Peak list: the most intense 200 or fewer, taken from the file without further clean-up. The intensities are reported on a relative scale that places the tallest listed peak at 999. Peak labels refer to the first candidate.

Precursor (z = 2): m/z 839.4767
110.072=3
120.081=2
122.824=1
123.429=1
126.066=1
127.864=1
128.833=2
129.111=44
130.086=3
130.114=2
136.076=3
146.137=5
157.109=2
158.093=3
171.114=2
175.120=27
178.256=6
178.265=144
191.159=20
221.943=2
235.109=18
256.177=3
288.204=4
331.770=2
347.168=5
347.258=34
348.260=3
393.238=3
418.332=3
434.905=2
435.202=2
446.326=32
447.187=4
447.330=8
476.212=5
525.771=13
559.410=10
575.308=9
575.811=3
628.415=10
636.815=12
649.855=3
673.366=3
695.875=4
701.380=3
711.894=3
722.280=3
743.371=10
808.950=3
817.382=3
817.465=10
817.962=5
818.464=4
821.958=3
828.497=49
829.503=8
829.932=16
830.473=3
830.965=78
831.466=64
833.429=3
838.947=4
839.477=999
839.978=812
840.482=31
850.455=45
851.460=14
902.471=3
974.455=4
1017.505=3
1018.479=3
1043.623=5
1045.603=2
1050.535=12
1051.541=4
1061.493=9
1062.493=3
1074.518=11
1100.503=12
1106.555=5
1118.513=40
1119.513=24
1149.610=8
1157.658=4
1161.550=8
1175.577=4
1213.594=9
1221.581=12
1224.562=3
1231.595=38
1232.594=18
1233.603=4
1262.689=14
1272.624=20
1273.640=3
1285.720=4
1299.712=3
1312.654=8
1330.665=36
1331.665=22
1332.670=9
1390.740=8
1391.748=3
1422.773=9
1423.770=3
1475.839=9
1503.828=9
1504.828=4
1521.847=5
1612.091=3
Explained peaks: y(1) = 175.12, y(2) = 288.20, y(5) = 628.42, y(7) = 828.50, y(10) = 1157.66, y(11) = 1285.72, y(12) = 1422.77, y(12)++ = 711.89, y(13) = 1521.85, b(2) = 256.18, b(3) = 393.24, b(7) = 850.46, b(9) = 1050.54, b(9)++ = 525.77, b(10) = 1149.61, b(10)++ = 575.31, b(11) = 1262.69, b(12) = 1390.74, b(12)++ = 695.88, b(13) = 1503.83, y(1)-H2O = 157.11, y(1)-NH3 = 158.09, b(7)-NH3 = 833.43, a(13) = 1475.84, precursor-H2O++ = 830.47, precursor-NH3++ = 830.97, precursor++ = 839.48, imm(H) = 110.07, b(10)++ M+1 = 575.81, y(7) M+1 = 829.50, precursor-NH3++ M+1 = 831.47, precursor++ M+1 = 839.98, precursor++ M+2 = 840.48, b(7) M+1 = 851.46, b(9) M+1 = 1051.54, b(12) M+1 = 1391.75, y(12) M+1 = 1423.77, b(13) M+1 = 1504.83
Top candidate: RVHQLTDAEVLQIR 0.99
Modifications: none
Elemental formula: C72H124N24O22
Precursor error: +4.0 ppm
Intensity explained: 75%
Bonds covered: 10 of 13
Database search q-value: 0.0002

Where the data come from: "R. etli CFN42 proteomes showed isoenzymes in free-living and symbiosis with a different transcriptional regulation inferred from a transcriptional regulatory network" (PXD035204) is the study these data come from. The sample derives from Rhizobium etli CFN 42. Recorded for this sample: strain: CFN42; material: bacteroids from root nodules; setting: symbiosis with Phaseolus vulgaris; time: 18 days post-inoculation. The peptides come from proteins digested with trypsin. These are HCD spectra acquired on LTQ.